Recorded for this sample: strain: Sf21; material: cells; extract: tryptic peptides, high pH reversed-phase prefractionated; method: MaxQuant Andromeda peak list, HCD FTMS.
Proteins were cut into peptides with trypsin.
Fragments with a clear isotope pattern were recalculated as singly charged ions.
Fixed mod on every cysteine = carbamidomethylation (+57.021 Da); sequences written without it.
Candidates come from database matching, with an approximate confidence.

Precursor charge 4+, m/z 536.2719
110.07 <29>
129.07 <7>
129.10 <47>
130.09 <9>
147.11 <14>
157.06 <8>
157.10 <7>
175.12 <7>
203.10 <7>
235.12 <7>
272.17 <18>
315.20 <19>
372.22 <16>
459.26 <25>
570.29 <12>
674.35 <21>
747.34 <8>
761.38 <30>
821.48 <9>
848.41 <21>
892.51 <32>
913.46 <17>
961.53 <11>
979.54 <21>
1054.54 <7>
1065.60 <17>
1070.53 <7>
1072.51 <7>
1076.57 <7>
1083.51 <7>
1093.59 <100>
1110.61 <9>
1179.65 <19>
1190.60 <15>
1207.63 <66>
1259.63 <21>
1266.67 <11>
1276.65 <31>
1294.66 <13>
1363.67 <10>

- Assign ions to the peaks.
  - 147.11: y1
- 315.20: y3
- 372.22: y4
- 459.26: y5
- 674.35: y7
- 761.38: y8
- 848.41: y9
- 821.48: b7
- 892.51: b8
- 979.54: b9
- 1093.59: b10
- 1207.63: b11
- 1294.66: b12
- 129.10: y1-H2O
- 130.09: y1-NH3
- 570.29: y6-NH3
- 961.53: b9-H2O
- 1076.57: b10-NH3
- 1190.60: b11-NH3
- 1276.65: b12-H2O
- 1363.67: b13-H2O
- 1065.60: a10
- 1179.65: a11
- 1266.67: a12

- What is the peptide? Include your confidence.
  RPNRPSIASNNSSSSQSGPAK
Est. probability: 0.99

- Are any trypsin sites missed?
  Zero missed sites.

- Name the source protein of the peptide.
  Uncharacterized protein LOC118269558 isoform X1 (LOC118269558, A0A9R0D583, Spodoptera frugiperda), residues 167 to 187 (not unique: other genes encoding it, 2).

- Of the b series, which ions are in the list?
  b7, b8, b9, b10, b11 and b12.

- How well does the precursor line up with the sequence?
  m/z (calc) = 536.2716; error = +0.5 ppm.